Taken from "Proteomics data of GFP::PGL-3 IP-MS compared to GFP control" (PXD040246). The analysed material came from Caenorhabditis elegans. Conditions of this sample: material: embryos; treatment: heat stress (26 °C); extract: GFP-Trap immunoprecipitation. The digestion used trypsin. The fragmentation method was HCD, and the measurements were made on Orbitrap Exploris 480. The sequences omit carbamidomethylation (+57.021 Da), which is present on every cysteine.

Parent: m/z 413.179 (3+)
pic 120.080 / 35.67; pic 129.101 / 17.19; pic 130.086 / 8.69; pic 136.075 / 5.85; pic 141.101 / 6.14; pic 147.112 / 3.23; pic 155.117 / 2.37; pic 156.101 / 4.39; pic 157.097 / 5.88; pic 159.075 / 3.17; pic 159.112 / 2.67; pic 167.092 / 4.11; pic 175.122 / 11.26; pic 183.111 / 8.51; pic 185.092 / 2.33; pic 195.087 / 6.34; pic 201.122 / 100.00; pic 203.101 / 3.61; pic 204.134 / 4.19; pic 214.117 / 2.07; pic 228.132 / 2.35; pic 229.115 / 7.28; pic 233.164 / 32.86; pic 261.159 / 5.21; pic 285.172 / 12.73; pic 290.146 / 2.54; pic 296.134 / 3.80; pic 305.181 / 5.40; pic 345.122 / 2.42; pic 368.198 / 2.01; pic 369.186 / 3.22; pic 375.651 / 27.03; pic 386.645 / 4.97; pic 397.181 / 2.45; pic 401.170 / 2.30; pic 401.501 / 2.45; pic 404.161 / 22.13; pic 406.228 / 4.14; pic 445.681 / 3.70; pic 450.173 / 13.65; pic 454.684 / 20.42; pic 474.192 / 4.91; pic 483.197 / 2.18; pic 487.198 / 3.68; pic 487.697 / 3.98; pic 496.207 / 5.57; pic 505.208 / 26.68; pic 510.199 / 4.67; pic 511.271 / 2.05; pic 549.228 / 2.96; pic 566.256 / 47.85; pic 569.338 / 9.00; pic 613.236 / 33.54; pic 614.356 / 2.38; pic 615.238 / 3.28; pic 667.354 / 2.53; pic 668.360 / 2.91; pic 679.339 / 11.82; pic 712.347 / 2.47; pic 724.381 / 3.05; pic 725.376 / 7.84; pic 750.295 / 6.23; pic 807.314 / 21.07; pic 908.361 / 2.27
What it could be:
#1 DLTTGHYCDR: 99%
Theoretical neutral mass: 1236.5193 Da; Share of listed intensity explained: 51%; Backbone bonds with an ion: 7 of 9; Protein: Laminin subunit beta-1 (lam-1, O44565); Organism: Caenorhabditis elegans
Identified fragments:
a(2)	201.12
y(4)	613.24
y(5)++	375.65
y(8)++	505.21
y(6)++	404.16
y(6)	807.31
y(7)++	454.68
y(3)	450.17
b(2)	229.12
int GH	195.09
y(5)	750.30
imm. Y	136.08
y(8)-H2O++	496.21
int GH-CO	167.09
int TGH	296.13
y(7)-H2O++	445.68
int TT	203.10
int TG	159.08
y(2)	290.15
int TTGH	397.18
int TT-H2O	185.09
y(7)	908.36